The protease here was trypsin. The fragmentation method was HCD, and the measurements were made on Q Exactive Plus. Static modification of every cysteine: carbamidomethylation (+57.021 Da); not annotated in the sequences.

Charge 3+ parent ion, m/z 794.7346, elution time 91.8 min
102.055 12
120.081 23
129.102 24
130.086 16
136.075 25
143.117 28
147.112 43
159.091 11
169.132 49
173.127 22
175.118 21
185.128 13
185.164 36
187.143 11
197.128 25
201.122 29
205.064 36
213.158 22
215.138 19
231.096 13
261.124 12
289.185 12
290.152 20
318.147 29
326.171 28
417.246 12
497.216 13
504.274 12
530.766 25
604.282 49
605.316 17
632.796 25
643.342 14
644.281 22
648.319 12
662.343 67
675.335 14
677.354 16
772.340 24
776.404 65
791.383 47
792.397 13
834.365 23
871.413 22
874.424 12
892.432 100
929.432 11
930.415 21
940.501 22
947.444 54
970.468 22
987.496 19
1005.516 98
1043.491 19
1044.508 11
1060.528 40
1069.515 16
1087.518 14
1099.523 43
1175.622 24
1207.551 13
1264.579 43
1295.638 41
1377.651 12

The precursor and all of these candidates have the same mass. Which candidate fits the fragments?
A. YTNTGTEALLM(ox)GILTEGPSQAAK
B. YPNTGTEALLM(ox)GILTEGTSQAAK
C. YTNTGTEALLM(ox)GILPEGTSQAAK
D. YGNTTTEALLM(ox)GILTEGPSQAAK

Chosen: B (YPNTGTEALLM(ox)GILTEGTSQAAK). Counting the matched b and y ions gives 4 for A, 17 for B, 7 for C and 4 for D.

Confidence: secure, 98%
Peak identities: y9 = 892.43, y10 = 1005.52, y7 = 662.34, b9 = 947.44, y8 = 791.38, y1 = 147.11, b12 = 1264.58, b10 = 1060.53, internal M(ox)G = 205.06, y2-NH3 = 201.12, internal LM(ox)G = 318.15, imm. Y = 136.08, internal LT-H2O = 197.13, y12 = 1175.62, y1-H2O = 129.10, b8 = 834.37, b9-NH3 = 930.42, y10-H2O = 987.50, b10-NH3 = 1043.49, internal LT = 215.14, y6 = 605.32, y1-NH3 = 130.09, b11 = 1207.55, internal AL = 185.13, internal TE = 231.10, y9-H2O = 874.42, b13 = 1377.65, y5 = 504.27, imm. E = 102.06, y4 = 417.25, b2 = 261.12, y3 = 289.19, internal LT-CO = 187.14, b9-H2O = 929.43